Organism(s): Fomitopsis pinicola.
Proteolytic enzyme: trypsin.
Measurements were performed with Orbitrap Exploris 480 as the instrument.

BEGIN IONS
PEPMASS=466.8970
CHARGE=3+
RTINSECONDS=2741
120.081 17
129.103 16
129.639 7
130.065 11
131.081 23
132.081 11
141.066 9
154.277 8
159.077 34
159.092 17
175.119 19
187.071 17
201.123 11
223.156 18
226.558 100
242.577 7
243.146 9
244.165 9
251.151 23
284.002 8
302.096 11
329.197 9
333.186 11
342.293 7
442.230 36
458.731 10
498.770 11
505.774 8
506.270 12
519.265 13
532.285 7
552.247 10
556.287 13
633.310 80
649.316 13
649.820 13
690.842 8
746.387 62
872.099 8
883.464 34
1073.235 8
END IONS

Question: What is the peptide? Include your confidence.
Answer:
#1 TGEDIHINWTGR | 99%

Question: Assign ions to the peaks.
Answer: a2 131.081, b2-H2O 141.066, b2 159.077, immonium W 159.092, y1 175.119, internal GE 187.071, internal IH-CO 223.156, internal IH 251.151, internal GED 302.096, y3 333.186, y7++ 442.230, y8++ 498.770, y4 519.265, y9++ 556.287, y5 633.310, y11++ 649.316, y11++ M+1 649.820, y6 746.387, y7 883.464

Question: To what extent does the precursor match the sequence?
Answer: The computed m/z is 466.8969; the error is therefore +0.3 ppm.

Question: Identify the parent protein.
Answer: 6-phosphogluconate dehydrogenase, decarboxylating (FOMPIDRAFT_1021897, S8G1G7, Fomitopsis schrenkii), residues 469 to 480.

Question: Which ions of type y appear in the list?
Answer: y1, y3, y4, y5, y6, y7, y8, y9 and y11.